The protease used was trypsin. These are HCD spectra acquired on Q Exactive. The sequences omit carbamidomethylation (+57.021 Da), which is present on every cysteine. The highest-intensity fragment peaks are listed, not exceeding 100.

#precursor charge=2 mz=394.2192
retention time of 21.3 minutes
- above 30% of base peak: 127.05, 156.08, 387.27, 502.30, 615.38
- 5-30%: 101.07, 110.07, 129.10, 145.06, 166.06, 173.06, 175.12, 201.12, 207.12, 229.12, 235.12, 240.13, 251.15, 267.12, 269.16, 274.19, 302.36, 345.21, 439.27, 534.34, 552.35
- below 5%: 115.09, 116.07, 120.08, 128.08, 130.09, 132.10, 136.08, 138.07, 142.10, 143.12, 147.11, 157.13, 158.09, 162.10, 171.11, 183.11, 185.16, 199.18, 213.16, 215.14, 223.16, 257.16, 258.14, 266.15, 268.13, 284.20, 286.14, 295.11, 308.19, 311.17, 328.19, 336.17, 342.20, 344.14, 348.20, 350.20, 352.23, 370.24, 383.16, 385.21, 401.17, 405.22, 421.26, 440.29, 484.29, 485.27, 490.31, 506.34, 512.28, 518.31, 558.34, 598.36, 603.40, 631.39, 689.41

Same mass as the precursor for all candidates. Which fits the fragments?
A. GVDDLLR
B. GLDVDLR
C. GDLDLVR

Final answer: C, GDLDLVR. Matched b and y fragment ions: 1 for A, 5 for B and 9 for C.

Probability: 98%
Assignments: 145.06 a2, 158.09 y1-NH3, 173.06 b2, 175.12 y1, 185.16 internal LV-CO, 201.12 internal DL-CO, 213.16 internal LV, 229.12 internal DL, 257.16 y2-NH3, 258.14 a3, 268.13 b3-H2O, 274.19 y2, 286.14 b3, 308.19 y5++, 328.19 internal DLV, 342.20 internal LDL, 344.14 internal DLD, 370.24 y3-NH3, 383.16 b4-H2O, 385.21 p-H2O++, 387.27 y3, 401.17 b4, 484.29 y4-H2O, 485.27 y4-NH3, 502.30 y4, 598.36 y5-NH3, 615.38 y5